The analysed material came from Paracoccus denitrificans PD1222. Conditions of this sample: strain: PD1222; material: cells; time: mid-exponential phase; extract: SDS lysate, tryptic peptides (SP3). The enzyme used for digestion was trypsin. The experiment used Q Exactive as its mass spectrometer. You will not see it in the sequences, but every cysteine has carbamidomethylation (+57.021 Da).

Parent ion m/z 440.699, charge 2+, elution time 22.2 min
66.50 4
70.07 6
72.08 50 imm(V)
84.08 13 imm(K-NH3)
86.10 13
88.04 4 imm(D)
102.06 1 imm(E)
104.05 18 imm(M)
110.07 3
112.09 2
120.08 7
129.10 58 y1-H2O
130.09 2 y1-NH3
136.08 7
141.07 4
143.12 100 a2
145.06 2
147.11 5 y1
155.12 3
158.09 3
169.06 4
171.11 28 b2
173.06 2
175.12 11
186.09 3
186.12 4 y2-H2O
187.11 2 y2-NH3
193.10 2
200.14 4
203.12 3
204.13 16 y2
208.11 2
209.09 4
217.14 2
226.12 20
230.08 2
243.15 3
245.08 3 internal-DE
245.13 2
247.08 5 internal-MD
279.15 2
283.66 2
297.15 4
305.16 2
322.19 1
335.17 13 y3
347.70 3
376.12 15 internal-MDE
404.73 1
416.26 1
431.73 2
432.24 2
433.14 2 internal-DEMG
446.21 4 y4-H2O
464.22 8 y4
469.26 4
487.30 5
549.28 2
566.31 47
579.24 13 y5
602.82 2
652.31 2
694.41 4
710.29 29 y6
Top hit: AVMDEMGK (99%)
Formula: C35H61N9O13S2; Calculated mass: 879.3830 Da; Matched intensity: 66%; Backbone bonds with an ion: 6 of 7; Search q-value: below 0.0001; From protein: Cell division protein FtsZ (ftsZ, A1BAK7); Location: 221-228; Organism: Paracoccus denitrificans; Observed mass: 879.383 Da; Stretches of unproven order: A1-V2